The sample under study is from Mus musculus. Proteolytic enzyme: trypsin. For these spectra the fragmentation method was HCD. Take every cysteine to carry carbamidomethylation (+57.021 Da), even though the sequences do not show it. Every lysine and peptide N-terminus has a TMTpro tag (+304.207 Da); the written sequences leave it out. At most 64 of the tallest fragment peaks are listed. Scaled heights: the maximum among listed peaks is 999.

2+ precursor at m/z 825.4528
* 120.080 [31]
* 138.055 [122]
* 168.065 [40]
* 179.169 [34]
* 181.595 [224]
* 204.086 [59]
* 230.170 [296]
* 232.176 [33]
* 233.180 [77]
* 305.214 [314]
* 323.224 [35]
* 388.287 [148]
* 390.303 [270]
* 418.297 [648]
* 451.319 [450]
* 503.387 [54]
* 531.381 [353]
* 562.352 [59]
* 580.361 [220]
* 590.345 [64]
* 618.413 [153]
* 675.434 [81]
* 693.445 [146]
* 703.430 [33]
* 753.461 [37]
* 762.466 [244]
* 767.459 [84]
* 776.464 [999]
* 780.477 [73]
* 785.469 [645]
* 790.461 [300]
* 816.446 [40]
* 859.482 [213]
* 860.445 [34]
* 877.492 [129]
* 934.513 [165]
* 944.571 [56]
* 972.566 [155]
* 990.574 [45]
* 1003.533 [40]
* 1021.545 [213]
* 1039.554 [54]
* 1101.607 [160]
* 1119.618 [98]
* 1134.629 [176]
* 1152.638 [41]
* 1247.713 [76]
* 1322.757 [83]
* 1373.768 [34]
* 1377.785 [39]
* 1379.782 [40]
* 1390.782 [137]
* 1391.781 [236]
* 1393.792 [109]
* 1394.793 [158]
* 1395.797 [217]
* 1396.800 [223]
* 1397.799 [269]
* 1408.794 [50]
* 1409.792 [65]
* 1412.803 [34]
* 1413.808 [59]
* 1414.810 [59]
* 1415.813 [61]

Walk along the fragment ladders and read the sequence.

Precursor neutral mass is 1648.891 Da (m/z 825.4528, charge state 2+).

Starting from water plus a proton (19.018), the y series reads from the C-terminus:
y1 451.319: +432.301 = K(+304.21)
y2 580.361: +129.042 = E
y3 693.445: +113.084 = L/I
y4 860.445: +167.000 = S(+79.97)
Gap between the last y ion and the whole peptide (MH+): 789.45 = a gap, not read here

b series from the N-terminal end, starting value H+ (1.007):
b1 418.297: +417.290 = L/I with the terminal +304.21
b2 531.381: +113.084 = L/I
b3 618.413: +87.032 = S
b4 675.434: +57.021 = G
b5 790.461: +115.027 = D

The peptide assignment is LLSGDS[+79.9663]IEK, for which the calculated mass is 1648.893 Da. Note that the steps do not separate L from I.

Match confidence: 0.99
Annotated peaks:
y1 451.319
y2 580.361
y3 693.445
y4 860.445
b1 418.297
b2 531.381
b3 618.413
b4 675.434
b5 790.461
y2-18 562.352
y4-98 762.466
y5-98 877.492
y6-98 934.513
y7-98 1021.545
y8-98 1134.629
b6-98 859.482
b7-98 972.566
b8-98 1101.607
a1 390.303
a2 503.387
prec-98^2 776.464
prec-18^2 816.446
whole tag 305.214